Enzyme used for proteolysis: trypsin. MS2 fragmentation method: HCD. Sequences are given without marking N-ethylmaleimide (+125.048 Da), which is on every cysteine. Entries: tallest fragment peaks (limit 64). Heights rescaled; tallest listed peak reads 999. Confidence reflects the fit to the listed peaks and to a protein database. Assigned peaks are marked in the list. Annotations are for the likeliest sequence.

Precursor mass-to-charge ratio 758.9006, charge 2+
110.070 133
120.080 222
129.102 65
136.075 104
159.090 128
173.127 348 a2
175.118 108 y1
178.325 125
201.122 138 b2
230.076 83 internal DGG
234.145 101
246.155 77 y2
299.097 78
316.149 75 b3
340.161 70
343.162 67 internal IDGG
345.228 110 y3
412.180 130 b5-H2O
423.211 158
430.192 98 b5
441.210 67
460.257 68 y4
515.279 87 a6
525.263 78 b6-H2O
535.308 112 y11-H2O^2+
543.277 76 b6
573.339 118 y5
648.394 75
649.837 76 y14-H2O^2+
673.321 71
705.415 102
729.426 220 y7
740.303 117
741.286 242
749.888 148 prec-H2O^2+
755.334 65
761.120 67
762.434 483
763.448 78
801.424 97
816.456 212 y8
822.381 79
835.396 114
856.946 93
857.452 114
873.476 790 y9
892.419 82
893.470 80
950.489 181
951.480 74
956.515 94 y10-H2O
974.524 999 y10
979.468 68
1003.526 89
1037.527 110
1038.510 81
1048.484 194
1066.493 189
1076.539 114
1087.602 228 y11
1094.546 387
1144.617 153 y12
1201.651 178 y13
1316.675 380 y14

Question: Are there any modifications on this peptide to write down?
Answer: None to report.

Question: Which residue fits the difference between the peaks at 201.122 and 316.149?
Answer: Here the gap is 115.027, a match for aspartate (D) with its residue mass of 115.027.

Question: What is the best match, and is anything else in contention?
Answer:
- SIDGGLTGSGVLDVAR (prob. 99%)

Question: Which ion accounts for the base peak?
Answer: It is y10 at m/z 974.524: the last 10 residues (TGSGVLDVAR), charge 1+.

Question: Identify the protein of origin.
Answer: Heparinase II/III family protein (Rt10032_c05g2165, A0A511KCP8, Rhodotorula toruloides), residues 216 to 231; number of other genes with the same peptide: 3.

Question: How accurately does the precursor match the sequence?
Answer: Compared with the calculated m/z (758.9019), the error amounts to -1.7 ppm.